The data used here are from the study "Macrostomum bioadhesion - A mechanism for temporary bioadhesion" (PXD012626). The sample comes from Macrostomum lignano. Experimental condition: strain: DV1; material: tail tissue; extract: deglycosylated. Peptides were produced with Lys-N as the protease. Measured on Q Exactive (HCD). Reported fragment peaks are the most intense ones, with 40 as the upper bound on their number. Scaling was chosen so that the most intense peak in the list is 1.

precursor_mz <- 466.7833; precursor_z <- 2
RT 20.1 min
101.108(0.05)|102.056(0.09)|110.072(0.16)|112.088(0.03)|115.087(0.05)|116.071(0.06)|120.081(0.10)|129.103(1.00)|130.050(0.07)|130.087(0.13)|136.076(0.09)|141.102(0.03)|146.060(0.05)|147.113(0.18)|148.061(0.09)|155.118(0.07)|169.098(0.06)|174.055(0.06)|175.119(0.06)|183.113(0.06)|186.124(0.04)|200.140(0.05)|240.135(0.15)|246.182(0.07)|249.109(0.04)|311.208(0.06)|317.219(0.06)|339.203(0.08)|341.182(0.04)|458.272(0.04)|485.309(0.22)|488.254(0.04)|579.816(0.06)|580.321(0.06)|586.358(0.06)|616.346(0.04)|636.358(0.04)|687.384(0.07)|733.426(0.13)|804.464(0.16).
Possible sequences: {"KAFTPAAVK": 0.99}
Calculated monoisotopic mass: 931.5491 Da | Error: +3.2 ppm | Matched intensity: 67% | Observed mass: 931.552 Da | Specificity: one end was not made by the enzyme
Labelled peaks:
101.108	a(1)
120.081	immonium F
129.103	y(1)-H2O
130.087	y(1)-NH3
147.113	y(1)
183.113	b(2)-NH3
200.140	b(2)
240.135	internal PAA
246.182	y(2)
317.219	y(3)
339.203	internal PAAV
341.182	internal TPAA
458.272	prec-NH3++
485.309	y(5)
586.358	y(6)
616.346	b(6)
687.384	b(7)
733.426	y(7)
804.464	y(8)